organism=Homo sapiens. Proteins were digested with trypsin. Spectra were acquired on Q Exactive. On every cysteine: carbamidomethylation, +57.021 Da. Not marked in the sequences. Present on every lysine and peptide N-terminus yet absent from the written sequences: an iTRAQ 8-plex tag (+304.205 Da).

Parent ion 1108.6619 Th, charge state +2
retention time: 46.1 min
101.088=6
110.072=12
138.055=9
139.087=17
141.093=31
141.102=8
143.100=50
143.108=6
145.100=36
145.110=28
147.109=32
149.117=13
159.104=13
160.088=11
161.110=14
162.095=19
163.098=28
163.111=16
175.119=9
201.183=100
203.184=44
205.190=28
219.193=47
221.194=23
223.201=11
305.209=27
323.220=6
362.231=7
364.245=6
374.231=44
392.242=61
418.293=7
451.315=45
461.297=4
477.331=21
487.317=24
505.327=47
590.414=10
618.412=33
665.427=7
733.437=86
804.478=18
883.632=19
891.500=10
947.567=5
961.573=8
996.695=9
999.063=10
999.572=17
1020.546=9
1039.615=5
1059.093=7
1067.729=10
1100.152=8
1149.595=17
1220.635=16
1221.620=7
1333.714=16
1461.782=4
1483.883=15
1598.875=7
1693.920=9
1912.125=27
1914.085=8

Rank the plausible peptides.
SLLDASEEAIKK - 99%

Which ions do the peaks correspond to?
305.209 is tag ion, 364.245 is a1, 392.242 is b1, 451.315 is y1, 477.331 is a2, 487.317 is b2-H2O, 505.327 is b2, 590.414 is a3, 618.412 is b3, 733.437 is b4, 804.478 is b5, 883.632 is y2, 891.500 is b6, 996.695 is y3, 1020.546 is b7, 1067.729 is y4, 1100.152 is prec-NH3²⁺, 1149.595 is b8, 1220.635 is b9, 1333.714 is b10, 1483.883 is y8

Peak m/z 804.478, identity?
m/z 804.478 is identified as b5, representing the first 5 residues (SLLDA), charge 1+.

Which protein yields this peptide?
Vinculin (VCL, P18206), residues 721 to 732.

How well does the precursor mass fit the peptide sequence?
Calculated m/z: 1108.6669; error: -4.5 ppm.